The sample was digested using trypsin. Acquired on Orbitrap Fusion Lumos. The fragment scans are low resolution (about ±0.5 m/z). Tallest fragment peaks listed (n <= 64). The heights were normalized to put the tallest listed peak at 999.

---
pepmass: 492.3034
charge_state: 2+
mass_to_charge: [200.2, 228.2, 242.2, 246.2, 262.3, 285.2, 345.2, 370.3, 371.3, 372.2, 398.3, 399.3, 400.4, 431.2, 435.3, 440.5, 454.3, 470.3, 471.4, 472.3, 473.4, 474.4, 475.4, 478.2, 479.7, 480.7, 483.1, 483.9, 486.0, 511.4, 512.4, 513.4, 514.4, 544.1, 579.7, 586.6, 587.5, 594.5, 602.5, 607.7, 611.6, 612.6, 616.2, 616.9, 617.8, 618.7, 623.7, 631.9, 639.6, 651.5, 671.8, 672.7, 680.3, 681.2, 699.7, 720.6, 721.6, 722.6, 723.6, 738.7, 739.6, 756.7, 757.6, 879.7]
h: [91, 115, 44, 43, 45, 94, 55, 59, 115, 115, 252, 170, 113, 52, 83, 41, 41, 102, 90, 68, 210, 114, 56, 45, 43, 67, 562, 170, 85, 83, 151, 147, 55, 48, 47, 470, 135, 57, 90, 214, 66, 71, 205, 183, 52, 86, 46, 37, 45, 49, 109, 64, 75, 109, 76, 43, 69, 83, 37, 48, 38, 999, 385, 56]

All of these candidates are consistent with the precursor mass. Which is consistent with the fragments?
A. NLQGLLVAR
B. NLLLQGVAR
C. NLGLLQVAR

C fits best. Counting the matched b and y ions gives 7 for A, 8 for B and 13 for C.

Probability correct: 0.99
Matched peaks: 200.2 = a2, 228.2 = b2, 246.2 = y2, 285.2 = b3, 345.2 = y3, 398.3 = b4, 435.3 = y8++, 473.4 = y4, 483.1 = parent-H2O++, 511.4 = b5, 586.6 = y5, 587.5 = y5 M+1, 639.6 = b6, 756.7 = y7, 757.6 = y7 M+1